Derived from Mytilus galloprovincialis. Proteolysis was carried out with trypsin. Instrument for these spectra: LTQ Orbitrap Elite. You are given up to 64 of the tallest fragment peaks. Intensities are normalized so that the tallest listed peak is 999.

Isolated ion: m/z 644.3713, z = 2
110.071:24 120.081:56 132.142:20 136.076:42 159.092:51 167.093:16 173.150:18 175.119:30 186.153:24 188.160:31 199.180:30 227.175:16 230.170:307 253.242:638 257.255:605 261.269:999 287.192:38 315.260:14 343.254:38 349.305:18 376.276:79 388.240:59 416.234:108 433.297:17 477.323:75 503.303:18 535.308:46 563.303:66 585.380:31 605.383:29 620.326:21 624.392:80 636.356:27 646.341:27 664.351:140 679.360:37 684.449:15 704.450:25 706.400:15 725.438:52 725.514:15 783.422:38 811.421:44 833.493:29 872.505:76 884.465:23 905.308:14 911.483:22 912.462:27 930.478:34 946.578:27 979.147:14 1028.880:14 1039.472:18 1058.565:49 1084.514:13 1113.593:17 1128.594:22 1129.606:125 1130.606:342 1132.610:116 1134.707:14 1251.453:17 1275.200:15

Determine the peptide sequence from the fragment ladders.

The 2+ precursor ion, m/z 644.3713, has neutral mass 1286.728 Da.

The y ions, taken from the C-terminus, build up from water plus a proton (19.018):
y1 376.276: +357.258 = K(+229.16)
y2 477.323: +101.047 = T
y3 624.392: +147.069 = F
y4 725.438: +101.046 = T
y5 872.505: +147.067 = F
Delta mass, final y ion to intact peptide (MH+): 415.23 = a gap (could be W, or A + D, or E + G, after taking off the terminal +229.16, in either order)

b-ion ladder, read starting at the N-terminus, from a single proton (1.007):
b1 287.192: +286.185 = G with the terminal +229.16
b2 416.234: +129.042 = E
b3 563.303: +147.069 = F
b4 664.351: +101.048 = T
b5 811.421: +147.070 = F
b6 912.462: +101.041 = T
MH+ less water exceeds the last b ion by 357.26, corresponding to K(+229.16)

The peptide matched here is (tmt)-GEFTFTK(tmt); its mass is calculated as 1286.728 Da.

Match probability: 99%
Identified fragments: y(1) 376.276, y(2) 477.323, y(3) 624.392, y(4) 725.438, y(5) 872.505, b(1) 287.192, b(2) 416.234, b(3) 563.303, b(4) 664.351, b(5) 811.421, b(6) 912.462, b(4)-18 646.341, a(2) 388.240, a(3) 535.308, a(4) 636.356, a(5) 783.422, imm(F) 120.081, tag ion 230.170
Likely also present: (tmt)-LLEVGATK(tmt) (2+), giving b(3) 585.380, y(4) 605.383, b(4) 684.449, y(5) 704.450, y(6) 833.493, y(7) 946.578